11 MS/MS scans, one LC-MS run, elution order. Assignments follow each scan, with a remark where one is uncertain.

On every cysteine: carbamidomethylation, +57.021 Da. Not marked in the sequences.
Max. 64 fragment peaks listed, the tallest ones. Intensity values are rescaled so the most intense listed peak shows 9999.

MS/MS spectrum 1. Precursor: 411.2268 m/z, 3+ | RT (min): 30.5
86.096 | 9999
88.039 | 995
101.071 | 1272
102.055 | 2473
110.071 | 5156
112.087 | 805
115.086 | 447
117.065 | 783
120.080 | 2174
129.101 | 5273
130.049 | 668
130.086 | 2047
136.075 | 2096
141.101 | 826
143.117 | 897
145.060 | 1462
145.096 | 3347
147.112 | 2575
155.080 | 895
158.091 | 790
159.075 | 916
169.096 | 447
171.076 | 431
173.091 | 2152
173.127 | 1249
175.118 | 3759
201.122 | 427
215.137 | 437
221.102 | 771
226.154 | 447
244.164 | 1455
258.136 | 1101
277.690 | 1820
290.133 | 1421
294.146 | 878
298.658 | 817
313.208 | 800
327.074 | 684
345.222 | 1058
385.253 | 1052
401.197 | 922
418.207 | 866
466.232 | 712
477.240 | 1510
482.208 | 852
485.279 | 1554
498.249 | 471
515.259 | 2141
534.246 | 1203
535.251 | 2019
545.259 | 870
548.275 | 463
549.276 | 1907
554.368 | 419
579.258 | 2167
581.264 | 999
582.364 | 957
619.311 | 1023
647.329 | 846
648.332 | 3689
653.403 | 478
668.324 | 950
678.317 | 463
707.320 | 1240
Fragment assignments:
Imm-R-NH3	112.087
y1-H2O	129.101
y1-NH3	130.086
y1	147.112
y5-CH4SO^2	258.136
y5^2	290.133
y2	294.146
y4-CH4SO	418.207
y4	482.208
y5-CH4SO	515.259
y5	579.258
b5	582.364
b6	653.403
Rank 1: KRPTVAPGMM[+15.9949]K
Conf.: 0.80
Runners-up: KRPTVAPGM[+15.9949]MK - 0.05

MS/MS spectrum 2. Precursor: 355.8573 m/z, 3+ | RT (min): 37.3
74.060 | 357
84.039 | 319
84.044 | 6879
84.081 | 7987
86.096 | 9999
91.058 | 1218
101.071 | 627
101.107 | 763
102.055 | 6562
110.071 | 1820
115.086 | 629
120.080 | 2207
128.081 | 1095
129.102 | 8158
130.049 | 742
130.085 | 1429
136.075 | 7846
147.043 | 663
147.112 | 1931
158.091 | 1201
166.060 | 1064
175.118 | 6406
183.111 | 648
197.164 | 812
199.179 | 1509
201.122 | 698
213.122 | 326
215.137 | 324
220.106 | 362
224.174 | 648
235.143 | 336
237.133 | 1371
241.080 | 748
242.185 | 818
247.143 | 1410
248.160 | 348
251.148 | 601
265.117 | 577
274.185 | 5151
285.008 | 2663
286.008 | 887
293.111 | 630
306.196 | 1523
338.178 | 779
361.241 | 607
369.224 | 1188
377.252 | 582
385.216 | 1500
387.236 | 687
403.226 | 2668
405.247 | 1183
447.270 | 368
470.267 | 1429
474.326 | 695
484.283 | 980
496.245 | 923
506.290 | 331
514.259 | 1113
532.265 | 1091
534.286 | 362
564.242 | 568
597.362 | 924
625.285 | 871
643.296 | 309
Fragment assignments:
Imm-E-H2O	84.044
Imm-K-NH3	84.081
Imm-L/I	86.096
a1	101.107
Imm-E	102.055
Imm-Y	136.075
y1-NH3	158.091
y1	175.118
b2-H2O	224.174
b2	242.185
y2	274.185
a3	377.252
y3-H2O	385.216
b3-H2O	387.236
y3	403.226
b3	405.247
a4	506.290
y4-H2O	514.259
y4	532.265
b4	534.286
y5-H2O	643.296
Rank 1: KIYEEEVR
Conf.: 0.99
Runners-up: none
Calculated mass: 1064.5502 Da
Explained intensity: 58%

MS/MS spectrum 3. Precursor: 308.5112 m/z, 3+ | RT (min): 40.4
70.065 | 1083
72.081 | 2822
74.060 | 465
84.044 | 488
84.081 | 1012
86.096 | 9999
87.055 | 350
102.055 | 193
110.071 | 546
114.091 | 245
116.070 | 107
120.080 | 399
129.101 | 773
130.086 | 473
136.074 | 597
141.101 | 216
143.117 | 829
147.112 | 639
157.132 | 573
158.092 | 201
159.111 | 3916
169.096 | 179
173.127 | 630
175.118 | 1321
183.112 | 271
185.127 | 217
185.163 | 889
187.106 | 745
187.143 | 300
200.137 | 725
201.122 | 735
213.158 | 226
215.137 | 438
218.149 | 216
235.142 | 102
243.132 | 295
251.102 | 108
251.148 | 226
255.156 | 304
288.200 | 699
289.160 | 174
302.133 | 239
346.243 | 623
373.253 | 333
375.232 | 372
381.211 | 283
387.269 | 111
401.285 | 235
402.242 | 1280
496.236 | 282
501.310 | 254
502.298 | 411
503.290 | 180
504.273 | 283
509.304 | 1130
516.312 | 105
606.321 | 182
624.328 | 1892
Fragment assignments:
y1^2	74.060
Imm-K-NH3	84.081
Imm-L/I	86.096
Imm-F	120.080
y1-H2O	129.101
y1-NH3	130.086
y1	147.112
a2	173.127
y3^2	183.112
b2	201.122
Rank 1: ISGTSIAFK
Conf.: 0.25
Runners-up: none

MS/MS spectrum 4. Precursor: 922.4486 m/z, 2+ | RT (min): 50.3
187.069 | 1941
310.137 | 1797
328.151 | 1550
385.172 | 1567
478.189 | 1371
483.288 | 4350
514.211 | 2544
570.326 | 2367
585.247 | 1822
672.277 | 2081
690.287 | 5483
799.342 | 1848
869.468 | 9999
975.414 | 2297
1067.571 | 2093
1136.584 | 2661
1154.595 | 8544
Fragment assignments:
internal EG	187.069
b5	483.288
internal PTEGE	514.211
b6	570.326
internal PTEGEA	585.247
y7-H2O	672.277
y7	690.287
b9	869.468
y10	975.414
b11	1067.571
b12-H2O	1136.584
b12	1154.595
Rank 1: KPASVSPTTPTSPTEGEAS
Conf.: 0.90
Runners-up: none
Calculated mass: 1842.8847 Da
Explained intensity: 85%

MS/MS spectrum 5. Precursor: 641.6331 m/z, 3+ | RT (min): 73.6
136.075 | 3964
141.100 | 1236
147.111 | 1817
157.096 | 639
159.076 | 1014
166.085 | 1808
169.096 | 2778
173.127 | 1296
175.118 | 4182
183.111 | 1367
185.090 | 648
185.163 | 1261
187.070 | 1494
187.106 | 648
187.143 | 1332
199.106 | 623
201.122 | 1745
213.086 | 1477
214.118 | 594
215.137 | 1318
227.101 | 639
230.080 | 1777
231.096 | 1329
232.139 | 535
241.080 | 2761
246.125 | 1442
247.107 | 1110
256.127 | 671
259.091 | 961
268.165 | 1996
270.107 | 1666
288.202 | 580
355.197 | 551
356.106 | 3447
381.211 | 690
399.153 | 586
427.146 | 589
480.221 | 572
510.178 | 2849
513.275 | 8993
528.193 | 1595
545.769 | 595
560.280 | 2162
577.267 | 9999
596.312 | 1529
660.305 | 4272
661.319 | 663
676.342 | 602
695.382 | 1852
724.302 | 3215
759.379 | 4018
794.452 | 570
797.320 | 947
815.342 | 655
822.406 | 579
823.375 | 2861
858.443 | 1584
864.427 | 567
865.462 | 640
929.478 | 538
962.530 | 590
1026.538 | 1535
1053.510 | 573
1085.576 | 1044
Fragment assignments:
y1	175.118
a2	231.096
y2	232.139
b2-H2O	241.080
internal SPA	256.127
b2	259.091
internal PAV	268.165
internal SPAV	355.197
b3-H2O	356.106
b4-H2O	427.146
y4	480.221
y5-CH4SO	513.275
b5-H2O	528.193
y10^2	545.769
y5	577.267
y6-CH4SO	660.305
y6	724.302
y7-CH4SO	759.379
b8-H2O	815.342
y7	823.375
y8-CH4SO	858.443
y9-CH4SO	929.478
y10-CH4SO	1026.538
Rank 1: EEDATLSSPAVVM[+15.9949]PTM[+15.9949]GR
Conf.: 0.90
Runners-up: none
Calculated mass: 1921.8761 Da
Explained intensity: 53%

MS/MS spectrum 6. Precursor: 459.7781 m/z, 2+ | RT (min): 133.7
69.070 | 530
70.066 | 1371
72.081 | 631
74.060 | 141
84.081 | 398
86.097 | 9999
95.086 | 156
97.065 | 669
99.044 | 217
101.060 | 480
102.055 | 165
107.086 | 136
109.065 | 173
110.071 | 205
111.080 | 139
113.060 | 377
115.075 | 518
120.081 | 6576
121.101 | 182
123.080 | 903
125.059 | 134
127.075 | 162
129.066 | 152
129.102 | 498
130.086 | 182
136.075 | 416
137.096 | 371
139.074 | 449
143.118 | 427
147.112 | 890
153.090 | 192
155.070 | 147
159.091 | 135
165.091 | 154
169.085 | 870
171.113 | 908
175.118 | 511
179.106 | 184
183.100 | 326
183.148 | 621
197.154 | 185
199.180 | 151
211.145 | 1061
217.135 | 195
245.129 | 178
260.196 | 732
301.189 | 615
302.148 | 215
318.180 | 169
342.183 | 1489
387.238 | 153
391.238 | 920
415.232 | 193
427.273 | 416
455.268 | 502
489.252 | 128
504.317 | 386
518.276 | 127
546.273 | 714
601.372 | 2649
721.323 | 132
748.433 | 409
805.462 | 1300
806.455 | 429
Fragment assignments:
Imm-P	70.066
Imm-K-NH3	84.081
Imm-L/I	86.097
Imm-F	120.081
y1-H2O	129.102
y1-NH3	130.086
a2	143.118
y1	147.112
b2	171.113
internal PL-CO	183.148
internal PL	211.145
internal FP-CO	217.135
internal FP	245.129
y2	260.196
y5^2	301.189
internal GFP	302.148
b3	318.180
internal PLM	342.183
a4	387.238
y3	391.238
b4	415.232
internal PLMI	455.268
internal FPLM	489.252
y4	504.317
y5	601.372
y6	748.433
y7	805.462
Rank 1: IGFPLMIK
Conf.: 0.99
Runners-up: none
Calculated mass: 917.5408 Da
Explained intensity: 73%

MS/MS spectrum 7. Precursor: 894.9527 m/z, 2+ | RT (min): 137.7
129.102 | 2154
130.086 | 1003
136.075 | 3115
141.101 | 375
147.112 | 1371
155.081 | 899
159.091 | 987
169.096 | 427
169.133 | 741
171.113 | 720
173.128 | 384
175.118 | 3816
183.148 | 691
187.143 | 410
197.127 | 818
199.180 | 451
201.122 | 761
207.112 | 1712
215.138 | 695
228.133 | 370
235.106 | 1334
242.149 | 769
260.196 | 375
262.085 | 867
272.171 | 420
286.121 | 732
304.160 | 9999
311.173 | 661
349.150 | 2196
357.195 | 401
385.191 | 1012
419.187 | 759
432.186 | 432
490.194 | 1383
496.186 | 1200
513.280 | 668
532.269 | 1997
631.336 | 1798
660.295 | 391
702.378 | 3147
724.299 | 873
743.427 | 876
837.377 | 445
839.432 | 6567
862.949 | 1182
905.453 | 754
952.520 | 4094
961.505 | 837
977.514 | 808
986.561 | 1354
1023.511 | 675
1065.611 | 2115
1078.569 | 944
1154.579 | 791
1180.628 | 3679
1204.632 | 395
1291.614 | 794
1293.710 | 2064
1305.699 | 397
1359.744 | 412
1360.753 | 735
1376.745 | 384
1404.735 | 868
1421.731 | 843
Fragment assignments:
Imm-Y	136.075
internal AV	171.113
y1	175.118
a2	207.112
b2	235.106
internal NM[+15.9949]	262.085
y2	304.160
b3	349.150
y3	419.187
b4-CH4SO	432.186
internal NM[+15.9949]LD	490.194
b4	496.186
y4	532.269
y5	631.336
b6-CH4SO	660.295
y6	702.378
b6	724.299
b7	837.377
y7	839.432
prec-CH4SO^2	862.949
y8	952.520
y9	1065.611
y10	1180.628
y11	1293.710
y12-CH4SO	1376.745
b13-CH4SO	1421.731
Rank 1: AYNM[+15.9949]LDIIHAVIDER
Conf.: 0.99
Runners-up: none
Calculated mass: 1787.8876 Da
Explained intensity: 67%

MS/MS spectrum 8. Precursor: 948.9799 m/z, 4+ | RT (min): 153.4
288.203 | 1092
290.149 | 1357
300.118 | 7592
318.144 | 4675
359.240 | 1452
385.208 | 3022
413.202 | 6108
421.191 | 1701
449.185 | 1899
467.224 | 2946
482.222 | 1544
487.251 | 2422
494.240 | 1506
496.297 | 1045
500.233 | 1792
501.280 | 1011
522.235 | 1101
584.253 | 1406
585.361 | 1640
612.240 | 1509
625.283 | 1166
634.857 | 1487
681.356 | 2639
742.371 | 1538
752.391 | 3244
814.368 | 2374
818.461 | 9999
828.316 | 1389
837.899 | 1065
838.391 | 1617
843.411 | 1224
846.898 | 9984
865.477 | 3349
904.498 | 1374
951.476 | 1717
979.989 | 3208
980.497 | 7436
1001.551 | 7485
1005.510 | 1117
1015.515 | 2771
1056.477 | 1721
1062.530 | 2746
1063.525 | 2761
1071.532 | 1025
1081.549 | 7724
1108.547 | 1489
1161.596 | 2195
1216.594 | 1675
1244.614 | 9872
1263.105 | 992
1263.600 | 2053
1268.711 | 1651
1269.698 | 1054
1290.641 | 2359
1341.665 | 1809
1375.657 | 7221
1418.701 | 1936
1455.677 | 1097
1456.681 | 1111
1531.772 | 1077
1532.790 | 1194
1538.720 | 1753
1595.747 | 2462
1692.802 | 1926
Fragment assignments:
y9^2	501.280
y12^2	634.857
y8	904.498
y9	1001.551
b17^2	1005.510
b22^2	1263.105
b22^2 M+1	1263.600
y12	1268.711
b11	1341.665
Rank 1: FLELSKEDELHPELESLDGDLDPGLPSTEDVILK
Conf.: 0.60
Runners-up: none

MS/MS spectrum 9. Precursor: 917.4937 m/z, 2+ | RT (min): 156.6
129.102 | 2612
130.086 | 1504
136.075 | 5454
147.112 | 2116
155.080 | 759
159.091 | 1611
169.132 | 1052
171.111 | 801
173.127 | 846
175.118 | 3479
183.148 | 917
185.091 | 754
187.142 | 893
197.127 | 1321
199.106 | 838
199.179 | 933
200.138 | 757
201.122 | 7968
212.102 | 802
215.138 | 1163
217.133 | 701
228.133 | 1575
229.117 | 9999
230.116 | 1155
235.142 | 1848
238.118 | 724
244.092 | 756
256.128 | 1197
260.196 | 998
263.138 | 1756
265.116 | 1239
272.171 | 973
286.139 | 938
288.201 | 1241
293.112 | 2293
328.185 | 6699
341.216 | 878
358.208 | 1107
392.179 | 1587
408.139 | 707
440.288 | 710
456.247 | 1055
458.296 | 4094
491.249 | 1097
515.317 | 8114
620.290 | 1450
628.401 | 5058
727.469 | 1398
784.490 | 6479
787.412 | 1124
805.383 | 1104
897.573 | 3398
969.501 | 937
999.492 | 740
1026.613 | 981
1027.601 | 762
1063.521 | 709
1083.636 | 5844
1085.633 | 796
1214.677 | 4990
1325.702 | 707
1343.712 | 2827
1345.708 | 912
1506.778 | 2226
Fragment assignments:
y1-H2O	129.102
y1-NH3	130.086
Imm-Y	136.075
y1	147.112
internal GP	155.080
internal LG	171.111
internal TI-CO	187.142
internal TI-H2O	197.127
internal PT	199.106
a2	201.122
internal TI	215.138
b2	229.117
internal VY-CO	235.142
internal GPT-H2O	238.118
internal GPT	256.128
y2	260.196
internal VY	263.138
internal YE-CO	265.116
internal YE	293.112
b3	328.185
internal VYE	392.179
y4-H2O	440.288
y4	458.296
b4	491.249
y5	515.317
b5	620.290
y6	628.401
y7	727.469
y8	784.490
y9	897.573
y10	1026.613
y11	1083.636
y12	1214.677
y13-H2O	1325.702
y13	1343.712
y14	1506.778
Rank 1: DIVYEMGELGVLGPTIK
Conf.: 0.90
Runners-up: none
Calculated mass: 1832.9594 Da
Explained intensity: 78%

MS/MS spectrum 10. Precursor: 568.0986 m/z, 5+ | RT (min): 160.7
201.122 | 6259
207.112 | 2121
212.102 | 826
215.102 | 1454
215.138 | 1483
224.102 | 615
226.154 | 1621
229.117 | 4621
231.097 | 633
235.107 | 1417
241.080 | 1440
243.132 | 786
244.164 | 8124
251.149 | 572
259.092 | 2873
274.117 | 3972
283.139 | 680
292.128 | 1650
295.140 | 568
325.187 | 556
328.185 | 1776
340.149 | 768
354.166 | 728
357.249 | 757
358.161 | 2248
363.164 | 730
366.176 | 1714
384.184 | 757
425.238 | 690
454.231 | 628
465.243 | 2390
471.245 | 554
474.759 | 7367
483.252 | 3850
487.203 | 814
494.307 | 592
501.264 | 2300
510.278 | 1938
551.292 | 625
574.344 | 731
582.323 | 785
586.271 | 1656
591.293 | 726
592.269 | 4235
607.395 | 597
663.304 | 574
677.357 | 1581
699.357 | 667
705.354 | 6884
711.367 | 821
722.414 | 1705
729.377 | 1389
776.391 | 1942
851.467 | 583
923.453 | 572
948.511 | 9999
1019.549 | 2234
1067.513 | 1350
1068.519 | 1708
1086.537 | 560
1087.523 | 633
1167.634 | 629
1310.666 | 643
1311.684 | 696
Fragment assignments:
internal TV	201.122
internal SF-CO	207.112
internal VD	215.102
internal EI-CO	215.138
y2-H2O	226.154
internal VE	229.117
internal EE-CO	231.097
internal SF	235.107
internal EE-H2O	241.080
internal EI	243.132
y2	244.164
internal IH	251.149
internal EE	259.092
internal GSF-H2O	274.117
b4-H2O	283.139
internal GSF	292.128
internal VVE	328.185
internal EVE-H2O	340.149
y3	357.249
internal EVE	358.161
internal GSFA	363.164
internal DIH	366.176
b5-H2O	384.184
internal VEEI	471.245
y8^2	474.759
b6-H2O	483.252
internal EVEE	487.203
y4	494.307
b6	501.264
y9^2	510.278
b7-H2O	582.323
internal PEDIH	592.269
y5	607.395
internal PEDIHI	705.354
b8-H2O	711.367
y6	722.414
b8	729.377
y7	851.467
y8	948.511
y9	1019.549
b11-H2O	1068.519
b11	1086.537
y12	1310.666
Rank 1: AAGTTVVEVEEIVDIGSFAPEDIHIPK
Conf.: 0.90
Runners-up: none
Calculated mass: 2835.4542 Da
Explained intensity: 83%

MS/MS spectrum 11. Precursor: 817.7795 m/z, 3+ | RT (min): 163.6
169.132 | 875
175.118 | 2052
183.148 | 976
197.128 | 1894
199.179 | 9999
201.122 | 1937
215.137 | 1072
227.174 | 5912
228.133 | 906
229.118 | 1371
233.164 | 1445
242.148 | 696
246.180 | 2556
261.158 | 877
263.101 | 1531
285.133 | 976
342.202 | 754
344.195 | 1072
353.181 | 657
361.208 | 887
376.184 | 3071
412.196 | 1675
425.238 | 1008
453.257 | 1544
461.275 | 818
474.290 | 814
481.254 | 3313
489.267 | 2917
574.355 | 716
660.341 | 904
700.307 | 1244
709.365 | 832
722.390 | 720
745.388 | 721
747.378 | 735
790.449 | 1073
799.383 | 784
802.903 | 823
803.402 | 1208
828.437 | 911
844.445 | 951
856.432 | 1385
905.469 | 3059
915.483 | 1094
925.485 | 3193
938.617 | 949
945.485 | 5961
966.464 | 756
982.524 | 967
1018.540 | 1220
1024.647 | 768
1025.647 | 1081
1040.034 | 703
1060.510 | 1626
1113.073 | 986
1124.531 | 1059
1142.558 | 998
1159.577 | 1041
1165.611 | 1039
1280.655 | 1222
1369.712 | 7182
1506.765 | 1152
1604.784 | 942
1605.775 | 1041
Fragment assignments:
internal PV-CO	169.132
internal PV	197.128
a2	199.179
internal DI-CO	201.122
b2	227.174
internal DI	229.118
internal LF-CO	233.164
y2	246.180
internal LF	261.158
internal FD	263.101
internal FH	285.133
internal PVF	344.195
y3	361.208
internal LFD	376.184
internal DIPV	425.238
a4	461.275
y4	474.290
internal PVFH	481.254
b4	489.267
y7	747.378
y17^2	925.485
y9	945.485
y10	1060.510
y20^2	1113.073
y11-NH3	1142.558
y11	1159.577
y13	1369.712
y14	1506.765
Rank 1: LLFDIPVFHPLVDPTSGELDVK
Conf.: 0.99
Runners-up: none
Calculated mass: 2450.3097 Da
Explained intensity: 63%

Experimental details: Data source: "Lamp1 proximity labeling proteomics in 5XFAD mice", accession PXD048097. The sample analysed here came from Mus musculus. Sample conditions: treatment: proximity labeling with Lamp1 bait. The peptides result from digestion with trypsin. Fragment spectra were generated by HCD and measured on Q Exactive.